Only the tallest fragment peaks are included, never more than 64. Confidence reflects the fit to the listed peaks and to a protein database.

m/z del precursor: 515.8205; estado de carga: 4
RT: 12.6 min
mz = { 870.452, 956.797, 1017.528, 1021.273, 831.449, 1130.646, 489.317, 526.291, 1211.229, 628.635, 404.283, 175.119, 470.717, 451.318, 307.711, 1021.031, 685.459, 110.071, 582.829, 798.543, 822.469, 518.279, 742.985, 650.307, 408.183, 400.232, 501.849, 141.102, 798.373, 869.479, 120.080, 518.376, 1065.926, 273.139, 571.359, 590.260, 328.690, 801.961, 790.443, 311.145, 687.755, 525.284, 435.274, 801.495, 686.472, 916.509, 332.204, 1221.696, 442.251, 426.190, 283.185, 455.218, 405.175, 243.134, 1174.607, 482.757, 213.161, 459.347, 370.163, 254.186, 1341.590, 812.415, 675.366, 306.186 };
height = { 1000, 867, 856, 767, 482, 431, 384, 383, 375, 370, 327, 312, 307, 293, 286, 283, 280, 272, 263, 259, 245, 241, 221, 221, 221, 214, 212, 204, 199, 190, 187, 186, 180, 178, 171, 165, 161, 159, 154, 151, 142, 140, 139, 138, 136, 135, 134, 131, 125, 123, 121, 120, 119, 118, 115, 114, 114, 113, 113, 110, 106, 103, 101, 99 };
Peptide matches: {"(+304.21)-VLPALVIPAHYMK(+304.21)": "90%"}
Modifications: a TMTpro tag on the N-terminus and a TMTpro tag on K13 | Formula: C86[13C]14H164N18[15N]4O21S | Monoisotopic mass: 2059.2513 Da | Precursor mass error: +0.8 ppm | Share of listed intensity explained: 9% | Bonds covered: 4 of 12 | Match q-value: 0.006
Peaks accounted for: 110.071 immonium H; 404.283 b1; 451.318 y1; 685.459 b4; 798.543 b5

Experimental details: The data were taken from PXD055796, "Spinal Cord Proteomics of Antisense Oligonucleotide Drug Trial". The sample material stems from Homo sapiens. Sample conditions: run type: fraction series; material: spinal cord tissue; extract: high-pH reversed-phase peptide fraction; fraction: 60. The peptides come from proteins digested with trypsin. Mass spectrometer Orbitrap Astral, fragmentation HCD.